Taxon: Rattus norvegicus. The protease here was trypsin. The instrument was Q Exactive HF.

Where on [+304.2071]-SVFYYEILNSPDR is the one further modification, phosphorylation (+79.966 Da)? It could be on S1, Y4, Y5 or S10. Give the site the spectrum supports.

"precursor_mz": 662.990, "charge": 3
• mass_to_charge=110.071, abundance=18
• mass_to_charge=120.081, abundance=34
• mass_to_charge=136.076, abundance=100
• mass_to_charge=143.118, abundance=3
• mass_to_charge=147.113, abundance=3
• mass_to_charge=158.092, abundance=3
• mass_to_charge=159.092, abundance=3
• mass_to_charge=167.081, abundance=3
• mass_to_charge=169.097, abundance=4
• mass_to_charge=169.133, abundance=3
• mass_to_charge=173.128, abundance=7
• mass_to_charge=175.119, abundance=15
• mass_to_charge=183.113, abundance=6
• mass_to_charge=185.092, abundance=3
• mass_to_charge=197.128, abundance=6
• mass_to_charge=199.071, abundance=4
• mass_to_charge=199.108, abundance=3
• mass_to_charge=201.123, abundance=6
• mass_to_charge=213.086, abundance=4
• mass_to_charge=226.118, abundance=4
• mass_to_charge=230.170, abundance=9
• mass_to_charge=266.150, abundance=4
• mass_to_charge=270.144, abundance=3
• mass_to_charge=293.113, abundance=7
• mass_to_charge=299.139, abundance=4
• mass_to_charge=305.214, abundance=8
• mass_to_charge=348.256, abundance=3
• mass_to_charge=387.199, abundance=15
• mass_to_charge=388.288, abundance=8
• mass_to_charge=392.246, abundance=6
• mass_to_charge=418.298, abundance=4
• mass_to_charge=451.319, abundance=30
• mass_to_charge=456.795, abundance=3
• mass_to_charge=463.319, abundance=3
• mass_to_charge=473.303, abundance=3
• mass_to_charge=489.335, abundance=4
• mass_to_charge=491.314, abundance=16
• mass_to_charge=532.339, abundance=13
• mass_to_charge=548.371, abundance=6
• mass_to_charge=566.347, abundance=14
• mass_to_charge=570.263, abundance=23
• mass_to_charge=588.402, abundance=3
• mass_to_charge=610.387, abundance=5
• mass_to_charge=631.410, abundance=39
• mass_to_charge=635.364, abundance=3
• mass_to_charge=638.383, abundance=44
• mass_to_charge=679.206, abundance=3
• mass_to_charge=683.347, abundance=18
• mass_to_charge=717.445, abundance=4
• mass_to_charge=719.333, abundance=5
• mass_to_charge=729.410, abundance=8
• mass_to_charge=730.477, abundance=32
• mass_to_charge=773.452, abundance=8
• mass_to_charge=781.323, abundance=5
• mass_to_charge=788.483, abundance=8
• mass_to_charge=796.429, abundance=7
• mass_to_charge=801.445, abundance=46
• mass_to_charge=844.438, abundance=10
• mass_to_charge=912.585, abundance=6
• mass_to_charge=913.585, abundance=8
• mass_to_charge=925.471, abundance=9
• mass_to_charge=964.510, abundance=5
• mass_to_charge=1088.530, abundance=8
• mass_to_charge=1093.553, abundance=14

The position is S10, as in [+304.2071]-SVFYYEILNS[+79.9663]PDR. The site that agrees with y6 at 781.323, b5 at 964.510 and b6 at 1093.553 is S10 and not Y5. The site that agrees with b4 at 801.445, b5 at 964.510 and b6 at 1093.553 is S10 and not Y4. The assignment to S10 agrees with b2 at 491.314, b3 at 638.383 and b4 at 801.445, while the assignment to S1 does not.

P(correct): 0.99
Annotation:
ion	m/z
Y immonium	136.076
b4	801.445
b3	638.383
F immonium	120.081
y5-H3PO4	570.263
y6-H3PO4	683.347
b2	491.314
y1	175.119
y3	387.199
b6	1093.553
y8-H3PO4	925.471
intact tag	305.214
a4	773.452
y9-H3PO4	1088.530
y7-H3PO4	796.429
YE internal	293.113
b1	392.246
a3	610.387
b5	964.510
y6	781.323
PD internal	213.086
a2	463.319
PD-CO internal	185.092
y1-NH3	158.092
b2-H2O	473.303